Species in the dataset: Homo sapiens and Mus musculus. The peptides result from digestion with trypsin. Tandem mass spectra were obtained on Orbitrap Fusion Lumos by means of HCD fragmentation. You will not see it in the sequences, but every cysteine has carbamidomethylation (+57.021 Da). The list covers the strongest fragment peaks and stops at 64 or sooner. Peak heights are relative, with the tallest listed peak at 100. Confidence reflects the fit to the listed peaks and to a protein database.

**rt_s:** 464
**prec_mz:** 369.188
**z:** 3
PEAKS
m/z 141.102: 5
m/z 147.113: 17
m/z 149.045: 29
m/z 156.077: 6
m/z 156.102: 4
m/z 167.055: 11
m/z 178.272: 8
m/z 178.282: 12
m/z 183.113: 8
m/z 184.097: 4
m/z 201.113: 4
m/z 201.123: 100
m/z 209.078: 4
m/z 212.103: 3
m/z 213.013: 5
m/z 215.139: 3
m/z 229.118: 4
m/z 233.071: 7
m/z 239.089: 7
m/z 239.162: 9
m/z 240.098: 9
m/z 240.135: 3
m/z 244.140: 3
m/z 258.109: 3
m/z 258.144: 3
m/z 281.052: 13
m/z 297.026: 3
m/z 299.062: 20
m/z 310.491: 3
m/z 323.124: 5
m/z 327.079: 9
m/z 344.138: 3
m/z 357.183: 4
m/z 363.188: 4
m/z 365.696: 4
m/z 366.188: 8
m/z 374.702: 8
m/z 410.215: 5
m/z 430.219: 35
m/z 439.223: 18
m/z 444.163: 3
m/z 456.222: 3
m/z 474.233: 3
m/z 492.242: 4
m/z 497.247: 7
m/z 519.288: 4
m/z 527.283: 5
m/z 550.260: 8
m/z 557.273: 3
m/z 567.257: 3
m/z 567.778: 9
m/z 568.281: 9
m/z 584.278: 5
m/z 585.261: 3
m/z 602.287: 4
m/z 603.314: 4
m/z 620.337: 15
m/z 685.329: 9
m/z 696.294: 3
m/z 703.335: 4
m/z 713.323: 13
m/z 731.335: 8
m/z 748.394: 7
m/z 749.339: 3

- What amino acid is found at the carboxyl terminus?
  Lysine, symbol K.

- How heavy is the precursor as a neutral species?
  Evaluating 3 × (m/z − 1.00728) gives 1104.542 Da.

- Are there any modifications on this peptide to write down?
  No, there is none to report.

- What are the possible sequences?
  DLEQTRSEK (99%)

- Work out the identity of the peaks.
  147.113 y1, 363.188 y3, 519.288 y4, 620.337 y5, 748.394 y6, 374.702 y6(2+), 439.223 y7(2+), 229.118 b2, 258.144 y2-H2O, 603.314 y5-NH3, 365.696 y6-H2O(2+), 366.188 y6-NH3(2+), 430.219 y7-H2O(2+), 201.123 a2, 240.098 int(EQ-H2O), 244.140 int(RS), 258.109 int(EQ), 474.233 int(TRSE)

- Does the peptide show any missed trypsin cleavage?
  1, after R6.